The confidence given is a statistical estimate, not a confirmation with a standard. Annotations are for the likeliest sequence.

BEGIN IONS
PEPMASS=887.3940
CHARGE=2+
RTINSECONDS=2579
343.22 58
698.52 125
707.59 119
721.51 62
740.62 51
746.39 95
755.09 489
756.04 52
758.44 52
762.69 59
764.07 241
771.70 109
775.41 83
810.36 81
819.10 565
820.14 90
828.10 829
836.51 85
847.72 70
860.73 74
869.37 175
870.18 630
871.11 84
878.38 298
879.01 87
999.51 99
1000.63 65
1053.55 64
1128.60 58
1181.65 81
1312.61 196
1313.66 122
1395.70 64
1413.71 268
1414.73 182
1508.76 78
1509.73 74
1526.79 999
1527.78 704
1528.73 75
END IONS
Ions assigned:
721.51 → y(6)
836.51 → y(7) +D
999.51 → y(8) +Y
1128.60 → y(9) +E
775.41 → b(7)
1053.55 → b(9) +YD
1181.65 → b(10) +K
1312.61 → b(11) +M
1413.71 → b(12) +T
707.59 → b(12)^2+
1526.79 → b(13) +I
764.07 → b(13)^2+
828.10 → b(14)^2+ +Q
343.22 → y(3)-H2O
771.70 → y(13)-H2O^2+
758.44 → b(7)-NH3
1395.70 → b(12)-H2O
698.52 → b(12)-H2O^2+
1508.76 → b(13)-H2O
755.09 → b(13)-H2O^2+
819.10 → b(14)-H2O^2+
878.38 → prec-H2O^2+
1000.63 → y(8) iso1
1313.66 → b(11) iso1
1414.73 → b(12) iso1
1527.78 → b(13) iso1
Proposed peptides:
#1 DVSENTEYDKMTIQT	high, 99%
Calculated mass: 1772.7775 Da
Explained intensity: 78%
Precursor neutral mass: 1772.773 Da
Peptide ends: one end was not made by the enzyme
Order not shown by the fragments: D1-T6

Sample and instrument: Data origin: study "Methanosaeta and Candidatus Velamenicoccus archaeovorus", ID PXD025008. Experimental condition: run type: fraction series; organism: Methanosaeta and Candidatus Velamenicoccus archaeovorus (enrichment culture); material: cells; medium: methanogenic medium with limonene as carbon source; fraction: gel slice 10. The peptides come from proteins digested with trypsin. Instrument: LTQ Orbitrap Velos (fragmentation by CID). MS2 resolution: low (0.5 m/z tolerance).